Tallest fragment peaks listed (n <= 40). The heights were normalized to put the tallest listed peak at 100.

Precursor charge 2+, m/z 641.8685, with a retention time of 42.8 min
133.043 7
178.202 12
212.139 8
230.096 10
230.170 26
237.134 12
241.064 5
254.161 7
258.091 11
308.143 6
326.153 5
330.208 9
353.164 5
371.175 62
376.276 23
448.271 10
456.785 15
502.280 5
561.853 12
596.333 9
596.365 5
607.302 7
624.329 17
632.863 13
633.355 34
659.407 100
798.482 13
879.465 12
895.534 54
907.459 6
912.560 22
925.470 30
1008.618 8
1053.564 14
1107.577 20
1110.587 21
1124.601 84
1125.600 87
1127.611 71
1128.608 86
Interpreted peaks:
- 376.276: y1
- 659.407: y3
- 912.560: y5
- 456.785: y5(2+)
- 561.853: y7(2+)
- 258.091: b2
- 371.175: b3
- 624.329: b5
- 907.459: b7
- 798.482: y4-17
- 895.534: y5-17
- 448.271: y5-17(2+)
- 1008.618: y6-17
- 353.164: b3-18
- 607.302: b5-17
- 133.043: a1
- 230.096: a2
- 596.333: a5
- 879.465: a7
- 632.863: parent-18(2+)
- 633.355: parent-17(2+)
- 254.161: PR internal
- 230.170: cleaved tag
Rank 1: C[Carbamidomethyl]PLPRPWK[TMT6plex] [95%]
Mods: carbamidomethylation on C1 and a TMT 6/10/11-plex tag on K8
Share of listed intensity explained: 50%
Cleavages seen: 5 of 7
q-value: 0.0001
Species: Mus musculus
Order not fixed by the main ion series: P4-R5, P6-W7

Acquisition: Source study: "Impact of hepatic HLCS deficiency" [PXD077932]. The origin of the sample is Mus musculus. Sample details: run type: fraction series; material: liver; genotype: Hlcs floxed; time: 24 h fasted; tmt mix: eGFP-injected control and iCre-injected Hlcs liver knockout; fraction: 5. Enzyme: trypsin. Spectra were acquired by HCD fragmentation; the instrument was Orbitrap Fusion Lumos.